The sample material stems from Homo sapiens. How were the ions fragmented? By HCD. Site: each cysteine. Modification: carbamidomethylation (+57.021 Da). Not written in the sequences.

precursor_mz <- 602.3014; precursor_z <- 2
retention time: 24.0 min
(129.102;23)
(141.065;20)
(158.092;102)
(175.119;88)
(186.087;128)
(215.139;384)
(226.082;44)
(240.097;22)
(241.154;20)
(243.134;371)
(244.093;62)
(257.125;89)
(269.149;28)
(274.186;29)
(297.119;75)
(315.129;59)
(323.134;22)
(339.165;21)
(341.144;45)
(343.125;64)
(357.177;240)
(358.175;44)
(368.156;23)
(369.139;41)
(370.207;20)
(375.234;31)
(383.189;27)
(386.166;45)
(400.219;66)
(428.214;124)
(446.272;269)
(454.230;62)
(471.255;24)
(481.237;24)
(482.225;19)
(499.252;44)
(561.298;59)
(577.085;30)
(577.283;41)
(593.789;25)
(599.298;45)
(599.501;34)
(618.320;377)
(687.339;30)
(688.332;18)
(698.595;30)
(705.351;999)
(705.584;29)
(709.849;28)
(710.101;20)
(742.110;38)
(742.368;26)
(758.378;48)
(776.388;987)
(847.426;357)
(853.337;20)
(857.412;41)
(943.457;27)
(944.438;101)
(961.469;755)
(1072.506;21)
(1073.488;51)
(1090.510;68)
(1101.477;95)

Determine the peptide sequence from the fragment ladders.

The precursor ion at m/z 602.3014 carries charge 2+, so its neutral mass is 1202.588 Da.

y series, C-terminal end first, starting from the mass of water plus a proton (19.018):
y1 175.119: +156.101 = R
y2 274.186: +99.067 = V
y3 375.234: +101.048 = T
y4 446.272: +71.038 = A
y5 561.298: +115.026 = D
y6 618.320: +57.022 = G
y7 705.351: +87.031 = S
y8 776.388: +71.037 = A
y9 847.426: +71.038 = A
y10 961.469: +114.043 = N
y11 1090.510: +129.041 = E
From the final y ion to the full peptide (MH+): 113.09 = L/I

b series (read from the N-terminus; start 1.007, a proton):
b2 243.134: +242.127 = a mass that would fit E + L/I, or K + N
b3 357.177: +114.043 = N
b4 428.214: +71.037 = A
b5 499.252: +71.038 = A

The spectrum matches LENAASGDATVR, whose calculated mass is 1202.589 Da. The steps do not tell L from I, so the letters chosen there are not shown by the ladders.

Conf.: 99%
Labelled peaks:
mz,ion
158.092,y1-NH3
175.119,y1
186.087,internal-NA
215.139,a2
226.082,internal-EN-H2O
243.134,b2
244.093,internal-EN
257.125,internal-NAA
274.186,y2
297.119,internal-ENA-H2O
315.129,internal-ENA
339.165,b3-H2O
357.177,b3
375.234,y3
386.166,internal-ENAA
400.219,a4
428.214,b4
446.272,y4
471.255,a5
481.237,y10++
482.225,b5-NH3
499.252,b5
561.298,y5
593.789,precursor-NH3++
618.320,y6
687.339,y7-H2O
688.332,y7-NH3
705.351,y7
758.378,y8-H2O
776.388,y8
847.426,y9
943.457,y10-H2O
944.438,y10-NH3
961.469,y10
1072.506,y11-H2O
1073.488,y11-NH3
1090.510,y11